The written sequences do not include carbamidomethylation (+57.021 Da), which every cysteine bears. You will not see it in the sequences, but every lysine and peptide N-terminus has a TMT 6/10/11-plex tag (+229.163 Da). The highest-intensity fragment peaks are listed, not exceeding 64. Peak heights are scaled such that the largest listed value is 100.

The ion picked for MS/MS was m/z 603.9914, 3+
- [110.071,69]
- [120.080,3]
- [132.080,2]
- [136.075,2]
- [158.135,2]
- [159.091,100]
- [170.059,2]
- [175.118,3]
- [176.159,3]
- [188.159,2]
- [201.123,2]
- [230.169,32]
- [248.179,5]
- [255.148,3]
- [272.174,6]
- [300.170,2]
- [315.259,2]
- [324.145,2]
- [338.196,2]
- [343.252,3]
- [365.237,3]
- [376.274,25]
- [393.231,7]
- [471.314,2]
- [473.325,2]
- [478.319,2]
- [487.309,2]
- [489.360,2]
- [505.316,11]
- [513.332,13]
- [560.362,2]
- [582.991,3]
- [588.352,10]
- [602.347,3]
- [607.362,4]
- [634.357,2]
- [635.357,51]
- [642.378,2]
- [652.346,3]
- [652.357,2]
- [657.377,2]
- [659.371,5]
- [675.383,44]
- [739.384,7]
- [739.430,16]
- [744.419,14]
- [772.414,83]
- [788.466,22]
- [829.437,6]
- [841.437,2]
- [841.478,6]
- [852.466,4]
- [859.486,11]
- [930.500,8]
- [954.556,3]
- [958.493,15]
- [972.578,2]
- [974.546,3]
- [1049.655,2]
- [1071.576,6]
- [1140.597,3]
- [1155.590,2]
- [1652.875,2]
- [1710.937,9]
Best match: YLEHWLSM(ox)EK
ID confidence: 0.99
Also possible: none close
PTMs: oxidation on M8 | Theoretical neutral mass: 1808.9537 Da | Error: -0.7 ppm | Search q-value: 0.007 | Protein match: phosphoenolpyruvate carboxykinase (GTP) (NEMVEDRAFT_v1g166171, A7S417) | Protein's organism: Nematostella vectensis | Measured neutral mass: 1808.952 Da
Interpreted peaks: 110.071 -> immonium H; 136.075 -> immonium Y; 159.091 -> immonium W; 201.123 -> internal LS; 230.169 -> cleaved tag; 272.174 -> internal WL-CO; 300.170 -> internal WL; 324.145 -> internal HW; 365.237 -> a1+; 376.274 -> y1+; 393.231 -> b1+; 478.319 -> a2+; 487.309 -> y2-H2O+; 505.316 -> y2+; 588.352 -> y3-CH4SO+; 607.362 -> a3+; 635.357 -> b3+; 652.346 -> y3+; 675.383 -> y4-CH4SO+; 739.384 -> y4+; 744.419 -> a4+; 772.414 -> b4+; 788.466 -> y5-CH4SO+; 852.466 -> y5+; 930.500 -> a5+; 958.493 -> b5+; 974.546 -> y6-CH4SO+; 1071.576 -> b6+; 1140.597 -> b7-H2O+

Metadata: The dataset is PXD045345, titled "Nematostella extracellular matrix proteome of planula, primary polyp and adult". The sample was taken from Nematostella vectensis. The sample: material: decellularized mesoglea (extracellular matrix). Protease for the digest: trypsin. The spectra were recorded on Q Exactive.